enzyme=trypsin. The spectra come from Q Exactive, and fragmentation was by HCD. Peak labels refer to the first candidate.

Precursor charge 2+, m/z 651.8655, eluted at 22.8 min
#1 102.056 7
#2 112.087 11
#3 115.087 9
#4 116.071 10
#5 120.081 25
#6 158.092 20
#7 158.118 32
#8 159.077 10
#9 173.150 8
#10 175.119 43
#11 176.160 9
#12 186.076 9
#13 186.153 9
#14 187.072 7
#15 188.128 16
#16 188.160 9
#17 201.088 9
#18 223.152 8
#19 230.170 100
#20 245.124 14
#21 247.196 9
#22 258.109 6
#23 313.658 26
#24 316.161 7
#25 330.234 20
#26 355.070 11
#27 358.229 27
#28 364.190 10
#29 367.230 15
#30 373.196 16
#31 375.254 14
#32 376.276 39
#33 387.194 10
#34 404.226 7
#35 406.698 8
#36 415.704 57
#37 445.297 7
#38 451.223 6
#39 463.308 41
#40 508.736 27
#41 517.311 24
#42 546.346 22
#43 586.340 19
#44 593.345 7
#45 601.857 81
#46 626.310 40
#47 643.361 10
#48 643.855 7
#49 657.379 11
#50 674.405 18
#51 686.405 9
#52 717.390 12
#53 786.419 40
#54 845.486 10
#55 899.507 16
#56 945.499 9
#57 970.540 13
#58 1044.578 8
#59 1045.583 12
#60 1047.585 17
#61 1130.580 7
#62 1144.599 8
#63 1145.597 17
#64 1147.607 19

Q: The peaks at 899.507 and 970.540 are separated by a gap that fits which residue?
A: For a gap of 71.033, the match is alanine (A), with residue mass 71.037.

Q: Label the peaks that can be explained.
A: 175.119 (y1 +R) | 404.226 (y4 +AAS) | 517.311 (y5 +I) | 717.390 (y7 +AE) | 945.499 (y8 +K[Succinyl]) | 358.229 (b1 +[TMT6plex]-Q) | 586.340 (b2 +K[Succinyl]) | 657.379 (b3 +A) | 786.419 (b4 +E) | 899.507 (b5 +I) | 970.540 (b6 +A) | 158.092 (y1-NH3) | 245.124 (y2-NH3) | 316.161 (y3-NH3) | 330.234 (a1) | 102.056 (Imm-E) | 112.087 (Imm-R-NH3) | 230.170 (tag ion)

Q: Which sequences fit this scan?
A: [TMT6plex]-QK[Succinyl]AEIAASR 0.90

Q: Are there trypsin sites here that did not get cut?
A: Missed sites: 0.

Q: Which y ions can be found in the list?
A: y1, y4, y5, y7 and y8.